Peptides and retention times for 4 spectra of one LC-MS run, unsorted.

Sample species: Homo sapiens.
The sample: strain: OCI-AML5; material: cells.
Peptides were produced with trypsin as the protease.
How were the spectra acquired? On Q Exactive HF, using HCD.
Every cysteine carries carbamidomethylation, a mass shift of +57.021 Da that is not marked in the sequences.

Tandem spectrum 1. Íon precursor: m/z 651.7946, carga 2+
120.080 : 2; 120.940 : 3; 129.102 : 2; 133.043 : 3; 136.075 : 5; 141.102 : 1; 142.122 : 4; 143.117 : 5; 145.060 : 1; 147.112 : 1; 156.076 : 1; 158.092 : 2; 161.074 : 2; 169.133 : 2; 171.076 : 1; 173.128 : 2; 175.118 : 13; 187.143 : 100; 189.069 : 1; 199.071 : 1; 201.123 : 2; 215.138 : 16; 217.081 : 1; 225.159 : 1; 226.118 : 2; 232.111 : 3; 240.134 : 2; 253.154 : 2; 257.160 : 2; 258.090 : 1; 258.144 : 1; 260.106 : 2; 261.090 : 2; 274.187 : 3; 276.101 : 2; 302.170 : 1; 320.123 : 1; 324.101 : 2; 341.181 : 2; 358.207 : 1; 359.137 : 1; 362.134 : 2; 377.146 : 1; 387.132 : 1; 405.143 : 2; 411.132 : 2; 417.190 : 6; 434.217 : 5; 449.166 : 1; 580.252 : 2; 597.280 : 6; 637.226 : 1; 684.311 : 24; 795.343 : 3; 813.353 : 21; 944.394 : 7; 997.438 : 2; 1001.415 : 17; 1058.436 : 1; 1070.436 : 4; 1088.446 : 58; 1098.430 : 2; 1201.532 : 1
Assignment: TLSGMESYCVR, probability 99%
Fragment annotation: 133.04 = imm. C(cam); 136.08 = imm. Y; 145.06 = internal SG; 158.09 = y1-17; 161.07 = internal GM-28; 173.13 = internal LS-28; 175.12 = y1; 187.14 = a2; 189.07 = internal GM; 199.07 = internal ES-18; 201.12 = internal LS; 215.14 = b2; 217.08 = internal ES; 232.11 = internal CV-28; 240.13 = internal LSG-18; 257.16 = y2-17; 258.09 = internal SGM-18; 258.14 = internal LSG; 260.11 = internal CV; 261.09 = internal ME; 274.19 = y2; 276.10 = internal SGM; 302.17 = b3; 324.10 = internal YC; 341.18 = b4-18; 405.14 = internal SGME; 411.13 = internal SYC; 417.19 = y3-17; 434.22 = y3; 580.25 = y4-17; 597.28 = y4; 684.31 = y5; 795.34 = y6-18; 813.35 = y6; 944.39 = y7; 1001.42 = y8; 1070.44 = y9-18; 1088.45 = y9; 1201.53 = y10
Elution time: 60.6 minutes

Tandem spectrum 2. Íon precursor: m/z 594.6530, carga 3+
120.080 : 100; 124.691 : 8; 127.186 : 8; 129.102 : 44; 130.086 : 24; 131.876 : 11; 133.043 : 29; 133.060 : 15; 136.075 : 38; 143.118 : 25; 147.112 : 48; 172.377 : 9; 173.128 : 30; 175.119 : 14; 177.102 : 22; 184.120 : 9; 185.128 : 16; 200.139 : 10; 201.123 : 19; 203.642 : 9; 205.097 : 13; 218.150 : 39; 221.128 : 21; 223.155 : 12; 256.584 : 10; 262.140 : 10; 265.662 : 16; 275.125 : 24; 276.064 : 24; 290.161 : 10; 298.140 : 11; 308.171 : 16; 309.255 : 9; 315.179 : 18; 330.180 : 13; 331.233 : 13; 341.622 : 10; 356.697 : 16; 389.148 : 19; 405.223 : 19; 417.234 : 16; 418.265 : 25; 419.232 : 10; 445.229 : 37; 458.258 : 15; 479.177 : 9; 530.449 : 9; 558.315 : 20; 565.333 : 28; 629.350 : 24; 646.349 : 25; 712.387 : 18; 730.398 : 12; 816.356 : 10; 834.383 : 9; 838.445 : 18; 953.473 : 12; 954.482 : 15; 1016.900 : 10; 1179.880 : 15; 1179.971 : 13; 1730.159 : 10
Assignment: AVHHLATVDCIFSLAK, probability 99%
Fragment annotation: 120.08 = imm. F; 129.10 = y1-18; 130.09 = y1-17; 133.04 = imm. C(cam); 143.12 = a2; 147.11 = y1; 185.13 = internal LA; 200.14 = y2-18; 201.12 = y2-17; 218.15 = y2; 275.13 = internal HH; 276.06 = internal DC; 290.16 = b3-18; 308.17 = b3; 315.18 = b6^2; 331.23 = y3; 356.70 = b7-18^2; 389.15 = internal DCI; 417.23 = a4; 418.27 = y4; 445.23 = b4; 558.32 = b5; 565.33 = y5; 629.35 = b6; 712.39 = b7-18; 730.40 = b7; 838.45 = y7; 953.47 = y8
Elution time: 99.5 minutes

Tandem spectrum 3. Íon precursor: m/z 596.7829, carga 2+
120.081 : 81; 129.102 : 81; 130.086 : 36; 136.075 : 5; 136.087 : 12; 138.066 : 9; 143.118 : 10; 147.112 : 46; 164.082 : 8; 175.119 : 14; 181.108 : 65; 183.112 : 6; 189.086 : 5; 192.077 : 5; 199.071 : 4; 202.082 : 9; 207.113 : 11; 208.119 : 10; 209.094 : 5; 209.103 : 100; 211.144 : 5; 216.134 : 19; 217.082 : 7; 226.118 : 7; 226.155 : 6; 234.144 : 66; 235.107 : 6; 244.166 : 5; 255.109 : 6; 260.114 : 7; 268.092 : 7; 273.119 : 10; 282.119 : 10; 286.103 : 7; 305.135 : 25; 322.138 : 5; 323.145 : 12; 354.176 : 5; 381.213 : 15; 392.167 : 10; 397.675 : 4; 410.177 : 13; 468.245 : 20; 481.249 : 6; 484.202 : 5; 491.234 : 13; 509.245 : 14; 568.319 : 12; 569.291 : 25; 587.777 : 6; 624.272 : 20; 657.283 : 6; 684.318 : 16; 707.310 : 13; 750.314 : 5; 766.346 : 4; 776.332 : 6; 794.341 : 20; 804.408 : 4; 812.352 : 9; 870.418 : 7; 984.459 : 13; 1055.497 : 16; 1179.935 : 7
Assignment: HANSVDTSFSK, probability 99%
Fragment annotation: 120.08 = imm. F; 129.10 = y1-18; 130.09 = y1-17; 147.11 = y1; 181.11 = a2; 189.09 = internal TS; 199.07 = internal DT-18; 202.08 = internal NS; 207.11 = internal SF-28; 209.10 = b2; 216.13 = y2-18; 217.08 = internal DT; 234.14 = y2; 235.11 = internal SF; 255.11 = internal ANS-18; 273.12 = internal ANS; 305.14 = b3-18; 322.14 = internal SFS; 323.15 = b3; 381.21 = y3; 392.17 = b4-18; 397.68 = b8-18^2; 410.18 = b4; 468.25 = y4; 481.25 = a5; 491.23 = b5-18; 509.25 = b5; 569.29 = y5; 587.78 = parent-18^2; 624.27 = b6; 684.32 = y6; 707.31 = b7-18; 794.34 = b8-18; 812.35 = b8; 870.42 = y8; 984.46 = y9; 1055.50 = y10
Elution time: 28.3 minutes

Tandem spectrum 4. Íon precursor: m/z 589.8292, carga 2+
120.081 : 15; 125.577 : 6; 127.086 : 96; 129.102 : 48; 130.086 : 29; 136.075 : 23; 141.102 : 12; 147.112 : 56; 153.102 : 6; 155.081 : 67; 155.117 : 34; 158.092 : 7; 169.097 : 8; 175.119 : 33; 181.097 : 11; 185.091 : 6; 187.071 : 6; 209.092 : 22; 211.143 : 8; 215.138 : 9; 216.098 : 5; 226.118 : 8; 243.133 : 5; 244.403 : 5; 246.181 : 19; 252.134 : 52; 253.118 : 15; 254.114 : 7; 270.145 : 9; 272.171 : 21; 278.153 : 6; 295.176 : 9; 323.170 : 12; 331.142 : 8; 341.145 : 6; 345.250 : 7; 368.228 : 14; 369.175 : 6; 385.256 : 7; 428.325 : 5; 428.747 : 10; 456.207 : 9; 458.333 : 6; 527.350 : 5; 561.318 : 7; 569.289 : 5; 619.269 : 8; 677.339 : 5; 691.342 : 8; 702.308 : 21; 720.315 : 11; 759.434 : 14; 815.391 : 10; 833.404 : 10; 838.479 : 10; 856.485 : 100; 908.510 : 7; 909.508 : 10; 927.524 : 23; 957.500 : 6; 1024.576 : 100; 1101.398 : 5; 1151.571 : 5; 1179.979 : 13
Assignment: GPPAPSSSLPIR, probability 99%
Fragment annotation: 127.09 = a2; 141.10 = internal PA-28; 155.08 = b2; 158.09 = y1-17; 169.10 = internal PA; 175.12 = y1; 185.09 = internal PS; 211.14 = internal LP; 252.13 = b3; 295.18 = a4; 323.17 = b4; 368.23 = y3-17; 385.26 = y3; 428.75 = y8^2; 561.32 = y11^2; 569.29 = internal PSSSLP; 759.43 = y7; 838.48 = y8-18; 856.49 = y8; 909.51 = y9-18; 927.52 = y9; 1024.58 = y10
Elution time: 56.4 minutes